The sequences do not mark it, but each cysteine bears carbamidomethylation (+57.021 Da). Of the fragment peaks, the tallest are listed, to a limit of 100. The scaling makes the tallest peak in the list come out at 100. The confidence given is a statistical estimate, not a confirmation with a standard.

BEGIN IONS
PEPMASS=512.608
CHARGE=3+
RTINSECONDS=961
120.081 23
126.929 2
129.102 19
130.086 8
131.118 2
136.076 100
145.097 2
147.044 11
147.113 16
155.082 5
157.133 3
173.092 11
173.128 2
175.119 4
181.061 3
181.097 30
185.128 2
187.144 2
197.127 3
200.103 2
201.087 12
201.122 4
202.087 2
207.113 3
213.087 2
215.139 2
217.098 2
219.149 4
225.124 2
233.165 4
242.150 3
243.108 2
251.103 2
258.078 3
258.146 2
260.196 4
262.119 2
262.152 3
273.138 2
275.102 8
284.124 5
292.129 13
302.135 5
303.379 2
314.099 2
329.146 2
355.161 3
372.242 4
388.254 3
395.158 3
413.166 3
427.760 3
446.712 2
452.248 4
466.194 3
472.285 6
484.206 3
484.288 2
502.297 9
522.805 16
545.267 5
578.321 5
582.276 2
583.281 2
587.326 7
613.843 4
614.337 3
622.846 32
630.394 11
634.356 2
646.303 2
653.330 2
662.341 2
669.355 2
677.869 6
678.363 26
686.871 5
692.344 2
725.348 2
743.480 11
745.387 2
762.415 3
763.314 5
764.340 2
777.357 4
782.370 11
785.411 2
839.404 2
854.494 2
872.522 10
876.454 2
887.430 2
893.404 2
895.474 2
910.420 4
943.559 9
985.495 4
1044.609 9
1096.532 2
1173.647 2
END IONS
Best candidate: YQAETAELKNQIK
Reliability: 99%
Source protein: Rootletin (CROCC, A0A2B4S4W2)
Protein's organism: Stylophora pistillata
Measured neutral mass: 1534.802 Da
Stretches of unproven order: none
Peak assignments: 129.102 (y(1)-H2O); 130.086 (y(1)-NH3); 136.076 (Imm-Y); 145.097 (TA-CO internal); 147.113 (y(1)); 155.082 (TA-H2O internal); 173.092 (TA internal); 200.103 (QA internal); 201.087 (AE internal); 242.150 (QI internal); 243.108 (NQ internal); 260.196 (y(2)); 275.102 (b(2)-NH3); 284.124 (AET-H2O internal); 292.129 (b(2)); 302.135 (AET internal); 329.146 (QAE internal); 372.242 (y(6)++); 388.254 (y(3)); 427.760 (y(7)-H2O++); 472.285 (y(8)++); 484.288 (y(4)-H2O); 502.297 (y(4)); 522.805 (y(9)++); 578.321 (y(10)-H2O++); 587.326 (y(10)++); 613.843 (y(11)-H2O++); 614.337 (y(11)-NH3++); 622.846 (y(11)++); 630.394 (y(5)); 677.869 (y(12)-H2O++); 678.363 (y(12)-NH3++); 686.871 (y(12)++); 743.480 (y(6)); 872.522 (y(7)); 943.559 (y(8)); 1044.609 (y(9)); 1173.647 (y(10))

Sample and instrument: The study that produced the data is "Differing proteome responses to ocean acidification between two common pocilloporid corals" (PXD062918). Sampled organism(s): Stylophora pistillata. Sample details: material: whole body tissue; treatment: seawater pCO2 ~940 ppm; time: 62 days; medium: seawater at 28 C; method: Q Exactive HF, label-free. Peptides were produced with trypsin as the protease. For these spectra the fragmentation method was HCD.